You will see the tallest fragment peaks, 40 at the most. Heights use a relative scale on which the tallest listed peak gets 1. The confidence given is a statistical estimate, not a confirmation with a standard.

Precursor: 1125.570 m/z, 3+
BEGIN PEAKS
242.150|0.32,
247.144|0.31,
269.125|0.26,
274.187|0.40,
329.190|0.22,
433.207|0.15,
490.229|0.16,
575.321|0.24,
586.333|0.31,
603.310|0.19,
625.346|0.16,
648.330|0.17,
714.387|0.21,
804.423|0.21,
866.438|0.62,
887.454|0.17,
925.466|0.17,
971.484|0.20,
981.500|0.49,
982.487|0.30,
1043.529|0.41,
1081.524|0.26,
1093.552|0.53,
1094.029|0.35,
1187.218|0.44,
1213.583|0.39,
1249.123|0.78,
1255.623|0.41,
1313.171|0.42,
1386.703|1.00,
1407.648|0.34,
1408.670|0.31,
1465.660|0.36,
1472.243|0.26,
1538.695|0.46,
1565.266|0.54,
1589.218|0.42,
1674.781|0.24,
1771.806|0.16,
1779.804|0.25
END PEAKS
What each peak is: 274.19: y2 | 866.44: y8 | 1213.58: y21++ | 1249.12: y22++ | 1313.17: y23++ | 1386.70: y24++ | 247.14: b2 | 433.21: b4 | 490.23: b5 | 603.31: b6 | 1408.67: b25++ | 575.32: a6
What it could be:
1. FVADGIFKAELNEFLTRELAEDGYSGVEVR (confidence 0.90)
Monoisotopic mass: 3373.6830 Da; Matched intensity: 37%; Organism: Mus musculus; Neutral mass: 3373.688 Da; Order not shown by the fragments: F1-V2, A3-D4, E10-D22, G23-S25, G26-E28, V29-R30

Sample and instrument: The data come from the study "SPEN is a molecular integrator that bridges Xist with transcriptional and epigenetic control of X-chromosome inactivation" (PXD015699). Species: Mus musculus. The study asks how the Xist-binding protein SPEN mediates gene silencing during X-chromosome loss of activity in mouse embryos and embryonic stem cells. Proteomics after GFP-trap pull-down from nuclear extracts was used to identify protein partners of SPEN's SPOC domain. Experimental condition: material: nuclear extract; extract: GFP-trap immunoprecipitate. The digesting enzyme was trypsin. Tandem mass spectra were obtained on Q Exactive HF-X by means of HCD fragmentation.